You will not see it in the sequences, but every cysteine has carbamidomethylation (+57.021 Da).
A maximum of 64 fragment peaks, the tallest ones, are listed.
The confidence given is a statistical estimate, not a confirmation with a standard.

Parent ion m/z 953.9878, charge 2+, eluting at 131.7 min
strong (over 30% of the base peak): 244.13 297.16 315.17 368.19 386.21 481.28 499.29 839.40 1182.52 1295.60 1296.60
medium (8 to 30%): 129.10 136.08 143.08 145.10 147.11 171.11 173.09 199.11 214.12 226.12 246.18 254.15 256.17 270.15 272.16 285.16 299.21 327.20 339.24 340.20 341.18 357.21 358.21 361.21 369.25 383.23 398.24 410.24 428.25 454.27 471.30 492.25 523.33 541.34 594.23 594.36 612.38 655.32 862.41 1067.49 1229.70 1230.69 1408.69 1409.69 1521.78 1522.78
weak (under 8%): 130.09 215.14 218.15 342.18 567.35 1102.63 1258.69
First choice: TAAAAIILN[Deamidated]NNPSYMDVK
Certainty: probable
Chemical formula: C83H135N21O28S | Monoisotopic mass: 1905.9506 Da | Precursor error: +5.5 ppm | Share of listed intensity explained: 78% | Backbone bonds with an ion: 14 of 17 | From protein: Microsomal triglyceride transfer protein large subunit (MTTP, P55157) | Location: 541-558 | Measured neutral mass: 1905.961 Da | Order not shown by the fragments: T1-A2, P12-S13
Peaks accounted for: 129.10 -> y1-H2O+; 130.09 -> y1-NH3+; 136.08 -> Imm-Y; 143.08 -> int(AA); 145.10 -> a2+; 147.11 -> y1+; 173.09 -> b2+; 214.12 -> int(AAA); 226.12 -> b3-H2O+; 244.13 -> b3+; 246.18 -> y2+; 256.17 -> int(AAI); 285.16 -> int(AAAA); 297.16 -> b4-H2O+; 315.17 -> b4+; 327.20 -> int(AAAI); 358.21 -> a5+; 361.21 -> y3+; 368.19 -> b5-H2O+; 369.25 -> int(AAII); 386.21 -> b5+; 471.30 -> a6+; 481.28 -> b6-H2O+; 492.25 -> y4+; 499.29 -> b6+; 594.23 -> int(PSYMD); 594.36 -> b7-H2O+; 612.38 -> b7+; 655.32 -> y5+; 839.40 -> y7+; 1067.49 -> y9+; 1182.52 -> y10+; 1295.60 -> y11+; 1296.60 -> y11+ iso1; 1408.69 -> y12+; 1409.69 -> y12+ iso1; 1521.78 -> y13+; 1522.78 -> y13+ iso1

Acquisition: Organism(s): Homo sapiens. Sample conditions: method: Q Exactive, LC-MS/MS. Protease: trypsin. The spectra were recorded with HCD fragmentation.